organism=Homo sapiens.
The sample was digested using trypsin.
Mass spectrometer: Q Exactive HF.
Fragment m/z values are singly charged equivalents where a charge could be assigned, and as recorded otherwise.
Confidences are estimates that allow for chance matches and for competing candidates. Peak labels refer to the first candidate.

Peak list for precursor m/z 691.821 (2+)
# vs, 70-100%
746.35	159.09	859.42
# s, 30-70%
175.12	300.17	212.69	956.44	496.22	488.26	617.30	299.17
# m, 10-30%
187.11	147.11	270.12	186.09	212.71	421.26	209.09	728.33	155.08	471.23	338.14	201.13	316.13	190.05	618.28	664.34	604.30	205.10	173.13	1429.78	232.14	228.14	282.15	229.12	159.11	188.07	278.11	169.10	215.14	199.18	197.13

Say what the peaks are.
Imm-W (159.09) | y1 (175.12) | internal-QG (186.09) | b2 (209.09) | y2 (232.14) | internal-EW (316.13) | b3 (338.14) | y4-NH3 (471.23) | y4 (488.26) | y5 (617.30) | y6-H2O (728.33) | y6 (746.35) | y7 (859.42)

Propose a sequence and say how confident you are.
[-17.0265]-QPEWLEEQQGR, 99%

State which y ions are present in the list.
y1, y2, y4, y5, y6 and y7.

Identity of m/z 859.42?
m/z 859.42 is due to y7, that is, the last 7 residues (LEEQQGR), charge 1+.

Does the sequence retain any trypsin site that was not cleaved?
Count: 0.

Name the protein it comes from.
Nuclear mitotic apparatus protein 1 (NUMA1, Q14980), residues 948 to 958.